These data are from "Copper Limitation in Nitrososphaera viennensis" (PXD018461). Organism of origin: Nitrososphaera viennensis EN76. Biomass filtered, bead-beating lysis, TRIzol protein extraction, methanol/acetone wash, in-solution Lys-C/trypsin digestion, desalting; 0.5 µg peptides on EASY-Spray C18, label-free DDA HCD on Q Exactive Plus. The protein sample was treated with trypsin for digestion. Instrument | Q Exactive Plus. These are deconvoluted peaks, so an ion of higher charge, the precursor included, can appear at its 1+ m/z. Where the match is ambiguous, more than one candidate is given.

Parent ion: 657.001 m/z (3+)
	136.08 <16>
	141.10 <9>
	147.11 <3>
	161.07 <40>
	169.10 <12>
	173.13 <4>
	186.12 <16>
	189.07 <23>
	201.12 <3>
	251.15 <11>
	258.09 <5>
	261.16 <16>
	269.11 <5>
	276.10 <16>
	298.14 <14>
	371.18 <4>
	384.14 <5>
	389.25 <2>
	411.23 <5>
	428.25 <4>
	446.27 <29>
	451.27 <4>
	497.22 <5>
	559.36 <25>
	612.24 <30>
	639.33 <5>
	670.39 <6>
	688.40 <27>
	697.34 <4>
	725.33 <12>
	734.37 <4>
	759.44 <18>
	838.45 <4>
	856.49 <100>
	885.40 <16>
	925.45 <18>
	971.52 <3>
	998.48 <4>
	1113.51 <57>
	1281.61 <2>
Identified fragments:
m/z 147.11: y1
m/z 261.16: y2
m/z 389.25: y3
m/z 446.27: y4
m/z 559.36: y5
m/z 688.40: y6
m/z 759.44: y7
m/z 856.49: y8
m/z 971.52: y9
m/z 734.37: y13 2+
m/z 189.07: b2
m/z 276.10: b3
m/z 639.33: b6
m/z 885.40: b8
m/z 998.48: b9
m/z 1113.51: b10
m/z 1281.61: b12
m/z 670.39: y6-H2O
m/z 838.45: y15-H2O 2+
m/z 258.09: b3-H2O
m/z 371.18: b4-H2O
m/z 161.07: a2
m/z 141.10: int(PA-CO)
m/z 169.10: int(PA)
m/z 173.13: int(SI-CO)
m/z 186.12: int(GK)
m/z 201.12: int(SI)
m/z 251.15: int(IH)
m/z 269.11: int(HM)
m/z 298.14: int(PAE)
m/z 384.14: int(HMD)
m/z 411.23: int(PAEI)
m/z 428.25: int(EIGK)
m/z 451.27: int(SIIH)
m/z 497.22: int(IHMD)
Candidate: GMSIIHMDIDPAEIGKNK
How sure: 0.99
Also possible: n/a
Chemical formula: C84H141N23O27S2; Monoisotopic mass: 1967.9809 Da; Intensity explained: 86%; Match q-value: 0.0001; Protein match: Acetolactate synthase (ilvB, A0A060HND7); Organism: Nitrososphaera viennensis; Residues the ladder does not order: G1-M2, M7-D8